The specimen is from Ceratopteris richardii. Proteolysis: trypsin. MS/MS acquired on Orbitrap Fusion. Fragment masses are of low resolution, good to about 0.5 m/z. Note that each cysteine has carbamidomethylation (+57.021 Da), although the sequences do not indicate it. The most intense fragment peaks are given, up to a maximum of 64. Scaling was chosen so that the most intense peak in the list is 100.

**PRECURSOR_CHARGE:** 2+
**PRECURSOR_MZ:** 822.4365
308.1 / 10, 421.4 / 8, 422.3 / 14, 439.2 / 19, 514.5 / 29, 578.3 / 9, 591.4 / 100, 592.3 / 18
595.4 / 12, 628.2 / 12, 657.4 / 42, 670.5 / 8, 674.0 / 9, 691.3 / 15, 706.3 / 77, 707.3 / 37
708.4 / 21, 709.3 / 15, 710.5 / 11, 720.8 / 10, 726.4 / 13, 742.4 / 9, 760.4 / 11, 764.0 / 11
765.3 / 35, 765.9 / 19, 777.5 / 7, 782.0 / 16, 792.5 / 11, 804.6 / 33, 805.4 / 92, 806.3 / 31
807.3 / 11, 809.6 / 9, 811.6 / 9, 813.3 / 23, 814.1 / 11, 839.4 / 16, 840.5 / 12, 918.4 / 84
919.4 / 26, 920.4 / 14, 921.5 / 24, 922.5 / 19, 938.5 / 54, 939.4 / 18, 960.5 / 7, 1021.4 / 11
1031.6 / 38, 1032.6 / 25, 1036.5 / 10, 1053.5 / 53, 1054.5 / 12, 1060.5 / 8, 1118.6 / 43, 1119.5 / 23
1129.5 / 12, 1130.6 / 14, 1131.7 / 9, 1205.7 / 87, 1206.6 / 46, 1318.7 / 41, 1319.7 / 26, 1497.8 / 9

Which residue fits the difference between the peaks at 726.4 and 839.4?
The distance between the peaks is 113.0, which fits the residue mass of leucine or isoleucine (L/I), 113.1.

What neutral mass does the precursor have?
Evaluating 2 × (m/z − 1.00728) gives 1642.858 Da.

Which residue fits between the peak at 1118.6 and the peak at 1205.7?
The two peaks differ by 87.1; this matches serine (S), residue mass 87.0.

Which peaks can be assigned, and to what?
y5+	591.4
y6+	706.3
y7+	805.4
y8+	918.4
y9+	1031.6
y10+	1118.6
y11+	1205.7
y12+	1318.7
y14++	765.3
b4+	439.2
b7+	726.4
b8+	839.4
b9+	938.5
b10+	1053.5
b14+	1497.8
b3-H2O+	308.1
b4-NH3+	422.3
b9-NH3+	921.5
b10-NH3+	1036.5
prec-H2O++	813.3
y5+ iso1	592.3
y6+ iso1	707.3
y7+ iso1	806.3
y8+ iso1	919.4
b9+ iso1	939.4
y9+ iso1	1032.6
b10+ iso1	1054.5
y10+ iso1	1119.5
y11+ iso1	1206.6
y12+ iso1	1319.7

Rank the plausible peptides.
NPNLSSLLVDPEFAK
Match confidence: 99%

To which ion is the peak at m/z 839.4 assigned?
m/z 839.4: b8+, the first 8 residues (NPNLSSLL), charge 1+.